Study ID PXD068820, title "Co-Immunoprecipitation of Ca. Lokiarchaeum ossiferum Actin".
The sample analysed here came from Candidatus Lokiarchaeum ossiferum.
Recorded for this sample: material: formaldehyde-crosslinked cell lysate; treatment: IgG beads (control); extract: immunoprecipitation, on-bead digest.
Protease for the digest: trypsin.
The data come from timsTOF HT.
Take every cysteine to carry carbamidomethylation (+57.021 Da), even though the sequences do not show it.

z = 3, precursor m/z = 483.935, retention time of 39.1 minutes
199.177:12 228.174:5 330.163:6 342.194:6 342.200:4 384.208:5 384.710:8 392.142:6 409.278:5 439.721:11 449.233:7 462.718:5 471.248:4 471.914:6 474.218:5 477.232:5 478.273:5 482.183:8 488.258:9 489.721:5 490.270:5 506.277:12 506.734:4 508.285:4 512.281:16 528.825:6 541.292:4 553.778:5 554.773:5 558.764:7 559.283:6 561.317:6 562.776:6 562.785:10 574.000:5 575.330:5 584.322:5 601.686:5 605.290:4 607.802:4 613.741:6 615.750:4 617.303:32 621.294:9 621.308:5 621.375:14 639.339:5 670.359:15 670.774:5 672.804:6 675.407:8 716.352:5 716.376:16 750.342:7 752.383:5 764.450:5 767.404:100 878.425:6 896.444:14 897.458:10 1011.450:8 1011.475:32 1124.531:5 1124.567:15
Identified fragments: {"y4": 512.281, "y6": 670.359, "y7": 767.404, "y7++": 384.208, "y8": 896.444, "y9": 1011.475, "y10": 1124.567, "y10++": 562.785, "y8-H2O": 878.425, "y8-H2O++": 439.721, "y10-H2O++": 553.778, "int. ILDE": 471.248, "int. PSAHL": 506.277}
Candidate peptides:
* VLILDEPSAHLDK - 99%
Formula: C65H108N16O21; Backbone bonds with an ion: 6 of 12; Protein: ABC transporter ATP-binding protein (NEF87_001202, A0ABY6HR97); Position in protein: 168-180; Organism: Candidatus Lokiarchaeum; Observed mass: 1448.783 Da; Residues the ladder does not order: V1-I3, S8-A9, H10-K13